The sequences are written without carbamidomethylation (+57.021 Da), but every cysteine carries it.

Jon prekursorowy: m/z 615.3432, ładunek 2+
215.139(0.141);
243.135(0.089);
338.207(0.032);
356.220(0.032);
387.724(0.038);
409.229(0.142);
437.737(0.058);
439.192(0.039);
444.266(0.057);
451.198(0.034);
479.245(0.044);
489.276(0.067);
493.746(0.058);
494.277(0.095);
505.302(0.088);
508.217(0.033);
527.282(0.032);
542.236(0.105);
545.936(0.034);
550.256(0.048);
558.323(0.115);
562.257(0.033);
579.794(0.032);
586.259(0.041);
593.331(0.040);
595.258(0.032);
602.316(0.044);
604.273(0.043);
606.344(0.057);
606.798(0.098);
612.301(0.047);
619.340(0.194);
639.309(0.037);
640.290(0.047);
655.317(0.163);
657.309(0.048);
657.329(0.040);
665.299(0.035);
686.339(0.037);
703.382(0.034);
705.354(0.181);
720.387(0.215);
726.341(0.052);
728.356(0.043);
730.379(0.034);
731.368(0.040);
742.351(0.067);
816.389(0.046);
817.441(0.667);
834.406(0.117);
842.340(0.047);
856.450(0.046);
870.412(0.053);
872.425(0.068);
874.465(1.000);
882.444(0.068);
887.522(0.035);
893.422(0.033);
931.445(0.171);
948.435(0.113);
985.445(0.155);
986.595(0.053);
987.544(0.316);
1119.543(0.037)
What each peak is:
505.302 y5
619.340 y6 +N
720.387 y7 +T
817.441 y8 +P
409.229 y8++
874.465 y9 +G
437.737 y9++
987.544 y10 +I
494.277 y10++
243.135 b2 +EL
356.220 b3 +I
602.316 y6-NH3
856.450 y9-H2O
338.207 b3-H2O
593.331 b6-H2O
215.139 a2
606.344 precursor-H2O++
Best candidate: ELIGPTNSTVAK (high, 99%)
PTMs: none
Chemical formula: C53H92N14O19
Precursor mass error: +4.5 ppm
Share of listed intensity explained: 53%
Bond coverage: 6 of 11
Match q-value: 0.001
Observed mass: 1228.672 Da
Order not shown by the fragments: E1-L2, S8-K12

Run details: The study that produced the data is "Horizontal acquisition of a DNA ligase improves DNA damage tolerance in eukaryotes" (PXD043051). The sample derives from Adineta vaga. Sample conditions: material: whole animal soluble protein extract. The digestion used trypsin. Measured on timsTOF Pro.